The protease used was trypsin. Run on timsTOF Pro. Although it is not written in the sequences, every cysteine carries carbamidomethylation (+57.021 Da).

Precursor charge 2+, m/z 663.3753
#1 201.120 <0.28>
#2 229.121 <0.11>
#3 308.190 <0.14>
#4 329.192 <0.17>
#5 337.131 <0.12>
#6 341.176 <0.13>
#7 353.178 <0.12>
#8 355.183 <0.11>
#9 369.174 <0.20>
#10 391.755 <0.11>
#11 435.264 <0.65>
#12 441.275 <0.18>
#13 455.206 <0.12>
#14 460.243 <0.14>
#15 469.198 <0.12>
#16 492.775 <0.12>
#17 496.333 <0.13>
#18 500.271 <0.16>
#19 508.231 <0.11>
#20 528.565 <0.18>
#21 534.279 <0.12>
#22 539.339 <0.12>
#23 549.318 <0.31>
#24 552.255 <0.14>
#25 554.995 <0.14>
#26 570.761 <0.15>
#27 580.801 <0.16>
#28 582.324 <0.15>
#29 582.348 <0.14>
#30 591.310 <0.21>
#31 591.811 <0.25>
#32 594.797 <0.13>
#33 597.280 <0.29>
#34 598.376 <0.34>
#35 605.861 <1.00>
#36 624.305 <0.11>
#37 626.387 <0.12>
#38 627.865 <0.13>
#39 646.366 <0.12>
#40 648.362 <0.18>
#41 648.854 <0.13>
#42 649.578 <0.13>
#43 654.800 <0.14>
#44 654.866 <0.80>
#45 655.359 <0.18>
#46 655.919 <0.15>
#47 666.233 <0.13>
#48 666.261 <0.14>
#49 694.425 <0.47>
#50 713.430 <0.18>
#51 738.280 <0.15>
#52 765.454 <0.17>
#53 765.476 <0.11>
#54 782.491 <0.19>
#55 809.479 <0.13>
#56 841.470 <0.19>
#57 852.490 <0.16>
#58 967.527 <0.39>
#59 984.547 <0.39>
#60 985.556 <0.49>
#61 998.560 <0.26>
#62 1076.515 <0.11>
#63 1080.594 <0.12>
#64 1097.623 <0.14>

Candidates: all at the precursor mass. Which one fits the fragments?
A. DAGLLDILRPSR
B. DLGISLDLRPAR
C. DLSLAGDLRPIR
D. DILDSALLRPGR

(D)
In terms of matched b and y ions, the counts are 1 for A, 5 for B, 5 for C and 12 for D.

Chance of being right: 0.99
Peak assignments:
y11++	605.861
prec-NH3++	654.866
y8++	435.264
y6-NH3	694.425
y9-NH3	967.527
y9	984.547
y5	598.376
y10++	549.318
b6-H2O	597.280
a2	201.120
b8	841.470
y7	782.491
y3	329.192
y8-NH3	852.490
y10	1097.623
y10-NH3	1080.594
y9++	492.775
y7++	391.755
b2	229.121
y7-NH3	765.476